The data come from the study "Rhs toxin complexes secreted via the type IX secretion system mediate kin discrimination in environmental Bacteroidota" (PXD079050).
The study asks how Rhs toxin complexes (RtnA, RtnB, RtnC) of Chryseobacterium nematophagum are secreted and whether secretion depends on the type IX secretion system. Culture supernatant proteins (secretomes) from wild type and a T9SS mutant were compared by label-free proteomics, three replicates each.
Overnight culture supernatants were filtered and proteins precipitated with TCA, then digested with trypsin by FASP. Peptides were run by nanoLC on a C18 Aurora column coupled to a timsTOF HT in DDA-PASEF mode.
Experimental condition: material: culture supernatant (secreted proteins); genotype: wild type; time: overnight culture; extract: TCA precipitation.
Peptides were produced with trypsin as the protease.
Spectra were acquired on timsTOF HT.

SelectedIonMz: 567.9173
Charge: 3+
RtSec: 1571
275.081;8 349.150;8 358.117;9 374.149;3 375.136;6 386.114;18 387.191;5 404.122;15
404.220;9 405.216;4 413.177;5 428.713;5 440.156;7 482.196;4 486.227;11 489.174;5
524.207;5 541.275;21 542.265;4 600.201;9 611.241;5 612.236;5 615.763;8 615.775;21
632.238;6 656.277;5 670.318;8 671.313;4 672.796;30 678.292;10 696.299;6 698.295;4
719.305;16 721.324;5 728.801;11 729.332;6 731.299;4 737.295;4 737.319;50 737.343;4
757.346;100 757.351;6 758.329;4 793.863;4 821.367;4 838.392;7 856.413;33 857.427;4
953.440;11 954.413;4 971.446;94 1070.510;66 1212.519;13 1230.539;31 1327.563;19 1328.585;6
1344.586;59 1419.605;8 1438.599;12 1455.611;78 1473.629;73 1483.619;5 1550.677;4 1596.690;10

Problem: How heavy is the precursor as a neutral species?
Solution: 1700.730 Da, calculated as (m/z − 1.00728) × 3.

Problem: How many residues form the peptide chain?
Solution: Peptide length = 14 residues.

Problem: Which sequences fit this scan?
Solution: DLENC(cam)VDVSEHQEK (99%)

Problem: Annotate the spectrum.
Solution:
m/z 275.081: NC(cam) internal
m/z 374.149: NC(cam)V internal
m/z 375.136: C(cam)VD internal
m/z 386.114: ENC(cam)-H2O internal
m/z 387.191: y3-NH3
m/z 404.122: ENC(cam) internal
m/z 404.220: y3
m/z 428.713: y7^2
m/z 486.227: y8^2
m/z 489.174: NC(cam)VD internal
m/z 524.207: EHQE internal
m/z 541.275: y4
m/z 615.775: y10^2
m/z 632.238: b5
m/z 670.318: y5
m/z 672.796: y11^2
m/z 728.801: y12-NH3^2
m/z 731.299: b6
m/z 737.319: y12^2
m/z 757.346: y6
m/z 793.863: y13^2
m/z 856.413: y7
m/z 953.440: y8-H2O
m/z 954.413: y8-NH3
m/z 971.446: y8
m/z 1070.510: y9
m/z 1212.519: y10-H2O
m/z 1230.539: y10
m/z 1327.563: y11-NH3
m/z 1344.586: y11
m/z 1455.611: y12-H2O
m/z 1473.629: y12